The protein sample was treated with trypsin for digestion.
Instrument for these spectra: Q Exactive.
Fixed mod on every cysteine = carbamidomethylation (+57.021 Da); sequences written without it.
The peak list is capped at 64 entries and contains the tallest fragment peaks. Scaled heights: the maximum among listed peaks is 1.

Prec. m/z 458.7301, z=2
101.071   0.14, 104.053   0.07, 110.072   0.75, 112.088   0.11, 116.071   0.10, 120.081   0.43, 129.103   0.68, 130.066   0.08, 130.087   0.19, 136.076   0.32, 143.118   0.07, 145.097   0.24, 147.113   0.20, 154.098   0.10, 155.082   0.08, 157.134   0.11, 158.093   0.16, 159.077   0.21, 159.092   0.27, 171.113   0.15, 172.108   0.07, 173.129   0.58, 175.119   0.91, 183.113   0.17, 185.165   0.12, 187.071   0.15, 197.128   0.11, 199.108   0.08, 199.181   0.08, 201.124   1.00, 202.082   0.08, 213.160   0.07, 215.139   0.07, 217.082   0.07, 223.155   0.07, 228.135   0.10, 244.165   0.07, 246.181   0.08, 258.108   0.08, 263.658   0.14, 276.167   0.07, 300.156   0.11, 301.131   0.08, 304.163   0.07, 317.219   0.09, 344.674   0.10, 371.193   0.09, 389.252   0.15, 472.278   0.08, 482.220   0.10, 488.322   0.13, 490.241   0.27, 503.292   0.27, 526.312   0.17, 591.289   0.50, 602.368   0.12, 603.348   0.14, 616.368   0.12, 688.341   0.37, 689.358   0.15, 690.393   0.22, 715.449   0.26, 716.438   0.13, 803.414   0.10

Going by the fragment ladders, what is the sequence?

With m/z 458.7301 and charge 2+, the precursor has a neutral mass of 915.446 Da.

y ladder from the C-terminus, baseline water + proton = 19.018:
y1 175.119: +156.101 = R
y2 304.163: +129.044 = E
y3 490.241: +186.078 = W
y4 591.289: +101.048 = T
y5 688.341: +97.052 = P
Beyond the last y ion, up to the whole peptide (MH+): 228.11 = possibly D + L/I, or E + V, or M + P

The steps fix [228.11 Da]PTWER, where a mass stands for residues that they leave open.

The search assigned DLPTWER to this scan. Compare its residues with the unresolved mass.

- DL: calculated 228.111, observed 228.11
Calculated mass 915.445 Da; observed 915.446 Da.

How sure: 99%
Peak identities: 175.119 (y1), 304.163 (y2), 490.241 (y3), 591.289 (y4), 688.341 (y5), 344.674 (y5 2+), 158.093 (y1-NH3), 201.124 (a2), 112.088 (Imm-R-NH3), 159.092 (Imm-W)